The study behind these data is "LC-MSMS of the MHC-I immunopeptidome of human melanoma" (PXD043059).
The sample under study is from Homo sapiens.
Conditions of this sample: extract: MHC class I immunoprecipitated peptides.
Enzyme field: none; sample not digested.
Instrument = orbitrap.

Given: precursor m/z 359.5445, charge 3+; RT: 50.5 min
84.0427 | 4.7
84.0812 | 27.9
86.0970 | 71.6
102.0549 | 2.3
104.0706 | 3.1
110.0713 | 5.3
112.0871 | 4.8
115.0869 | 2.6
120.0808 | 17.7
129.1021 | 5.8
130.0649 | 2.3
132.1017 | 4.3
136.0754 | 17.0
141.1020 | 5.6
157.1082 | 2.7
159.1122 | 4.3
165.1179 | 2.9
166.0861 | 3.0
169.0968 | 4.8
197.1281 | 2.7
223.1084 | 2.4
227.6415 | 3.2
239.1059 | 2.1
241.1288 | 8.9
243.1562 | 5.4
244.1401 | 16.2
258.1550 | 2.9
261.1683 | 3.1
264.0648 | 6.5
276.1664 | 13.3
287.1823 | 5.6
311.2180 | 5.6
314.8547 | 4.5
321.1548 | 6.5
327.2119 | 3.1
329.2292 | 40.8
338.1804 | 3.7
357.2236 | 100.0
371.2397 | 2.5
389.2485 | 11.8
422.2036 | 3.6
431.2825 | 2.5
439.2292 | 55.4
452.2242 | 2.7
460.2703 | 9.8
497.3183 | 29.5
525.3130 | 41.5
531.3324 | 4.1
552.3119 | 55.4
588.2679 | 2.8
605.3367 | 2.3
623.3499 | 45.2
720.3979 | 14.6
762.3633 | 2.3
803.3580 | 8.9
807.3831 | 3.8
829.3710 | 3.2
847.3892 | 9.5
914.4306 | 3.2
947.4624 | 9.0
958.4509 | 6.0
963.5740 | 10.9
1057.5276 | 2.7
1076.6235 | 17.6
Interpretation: RSIPAITRY, probability 99%
Elemental formula: C48H81N15O13
Error: -2.0 ppm
Backbone bonds with an ion: 6 of 8
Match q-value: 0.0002
Source protein: Derlin-1 (DERL1, Q9BUN8)
Protein positions: 9-17
Stretches of unproven order: R1-S2, R8-Y9
Fragment matches: 357.2236: b3 | 86.0970: imm. L/I | 439.2292: y3 | 552.3119: y4 | 623.3499: y5 | 525.3130: b5 | 329.2292: a3 | 497.3183: a5 | 1076.6235: prec | 136.0754: imm. Y | 244.1401: b2 | 720.3979: y6 | 321.1548: y2-17 | 141.1020: int. PA-28 | 112.0871: imm. R-17 | 169.0968: int. PA | 338.1804: y2 | 422.2036: y3-17 | 227.6415: b4^2 | 258.1550: int. TR | 371.2397: int. ITR | 605.3367: y5-18